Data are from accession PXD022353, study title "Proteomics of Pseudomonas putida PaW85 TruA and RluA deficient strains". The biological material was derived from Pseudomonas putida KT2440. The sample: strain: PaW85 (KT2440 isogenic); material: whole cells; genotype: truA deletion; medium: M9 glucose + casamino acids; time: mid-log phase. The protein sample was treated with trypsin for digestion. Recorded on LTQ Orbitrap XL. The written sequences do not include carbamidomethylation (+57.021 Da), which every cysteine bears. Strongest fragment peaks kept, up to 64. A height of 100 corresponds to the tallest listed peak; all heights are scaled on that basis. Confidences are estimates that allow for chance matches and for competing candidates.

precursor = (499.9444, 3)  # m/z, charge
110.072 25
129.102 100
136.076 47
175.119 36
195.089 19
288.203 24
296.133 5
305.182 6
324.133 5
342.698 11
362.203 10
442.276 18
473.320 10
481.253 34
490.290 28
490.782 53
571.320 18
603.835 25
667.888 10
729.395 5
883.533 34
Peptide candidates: {"YKDAHPDVVAVKR": "high"}
Calculated mass: 1496.8100 Da
Precursor mass error: +0.9 ppm
Matched intensity: 40%
Protein: Exopolysaccharide transport protein (PP_3127, Q88I74)
Residues: 285-297
Species: Pseudomonas putida
Neutral mass: 1496.811 Da
Stretches of unproven order: D3-H5, P6-V9, A10-K12
Fragment ions: 136.08 is imm Y, 175.12 is y1, 883.53 is y8, 110.07 is imm H, 603.84 is y11++, 442.28 is y8++, 667.89 is y12++, 473.32 is y4, 324.13 is int(DAH)